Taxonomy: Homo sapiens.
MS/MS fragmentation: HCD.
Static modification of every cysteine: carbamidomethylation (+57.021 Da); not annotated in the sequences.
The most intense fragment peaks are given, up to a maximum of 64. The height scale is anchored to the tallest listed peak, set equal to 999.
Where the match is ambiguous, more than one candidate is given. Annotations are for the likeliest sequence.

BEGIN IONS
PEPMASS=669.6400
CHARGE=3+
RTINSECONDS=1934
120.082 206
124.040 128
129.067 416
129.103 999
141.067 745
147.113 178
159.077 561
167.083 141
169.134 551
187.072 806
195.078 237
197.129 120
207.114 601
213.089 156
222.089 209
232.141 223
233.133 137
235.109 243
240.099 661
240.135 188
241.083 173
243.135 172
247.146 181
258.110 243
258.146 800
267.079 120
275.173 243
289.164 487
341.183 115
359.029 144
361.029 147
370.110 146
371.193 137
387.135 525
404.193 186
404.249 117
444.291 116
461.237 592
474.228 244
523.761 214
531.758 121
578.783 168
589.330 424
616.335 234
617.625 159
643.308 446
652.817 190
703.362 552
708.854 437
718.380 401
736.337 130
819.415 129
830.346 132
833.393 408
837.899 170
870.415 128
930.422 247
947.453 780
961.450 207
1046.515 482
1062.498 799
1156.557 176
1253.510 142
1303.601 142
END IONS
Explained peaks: 129.103 is y1-H2O | 147.113 is y1 | 159.077 is a2 | 187.072 is b2 | 258.146 is y2-NH3 | 275.173 is y2 | 371.193 is int(IEQ) | 461.237 is y4 | 474.228 is y8 2+ | 523.761 is y9 2+ | 578.783 is y10-H2O 2+ | 589.330 is y5 | 643.308 is y11-H2O 2+ | 708.854 is y12 2+ | 718.380 is y6 | 833.393 is y7 | 837.899 is y14-NH3 2+ | 930.422 is y8-NH3 | 947.453 is y8 | 1046.515 is y9 | 1156.557 is y10-H2O
Potential peptides: {"GEEQM[Oxidation]IEQVNDEKGEQK": "99%"}
Modifications: oxidation on M5 | Calculated mass: 2005.8899 Da | Precursor mass error: +4.1 ppm | Backbone bonds with an ion: 10 of 16 | Precursor neutral mass: 2005.898 Da | Residues whose order the peaks leave open: G1-E2, E3-M5, I6-Q8, G14-E15